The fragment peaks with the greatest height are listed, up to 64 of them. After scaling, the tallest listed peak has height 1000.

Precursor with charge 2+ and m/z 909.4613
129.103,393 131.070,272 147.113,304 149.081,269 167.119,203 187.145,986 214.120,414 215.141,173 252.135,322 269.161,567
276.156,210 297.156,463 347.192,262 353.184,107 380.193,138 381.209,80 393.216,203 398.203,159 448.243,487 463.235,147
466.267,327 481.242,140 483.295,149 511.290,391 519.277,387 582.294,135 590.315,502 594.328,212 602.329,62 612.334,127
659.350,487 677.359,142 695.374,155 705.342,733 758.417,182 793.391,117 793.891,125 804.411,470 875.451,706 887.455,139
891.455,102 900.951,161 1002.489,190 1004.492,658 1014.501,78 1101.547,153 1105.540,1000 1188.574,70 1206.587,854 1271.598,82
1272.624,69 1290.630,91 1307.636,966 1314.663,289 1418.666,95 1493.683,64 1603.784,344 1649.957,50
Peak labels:
129.103: y1-H2O
147.113: y1
187.145: a2
215.141: b2
276.156: y2
297.156: int. KGE[Dehydrated]
347.192: y3
398.203: int. KGE[Dehydrated]T
448.243: y4
463.235: b9-H2O²⁺
483.295: a5
511.290: b5
519.277: y5
590.315: y6
594.328: b6-H2O
612.334: b6
695.374: b7-H2O
705.342: y7
793.391: y16-H2O²⁺
793.891: y16-H2O²⁺ iso1
804.411: y8
875.451: y9
900.951: prec-NH3²⁺
1004.492: y10
1105.540: y11
1188.574: y12-H2O
1206.587: y12
1307.636: y13
1418.666: y14
1603.784: y16
Putative peptide: TLKGE[Dehydrated]TTTEAVDAATAEK
Chance of being right: 75%
Measured neutral mass: 1816.908 Da

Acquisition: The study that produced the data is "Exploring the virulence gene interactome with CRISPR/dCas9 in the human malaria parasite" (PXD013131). Sample: Plasmodium falciparum 3D7. Sample details: strain: 3D7. Protease used: trypsin. The instrument was Q Exactive HF-X, and the fragmentation method was HCD.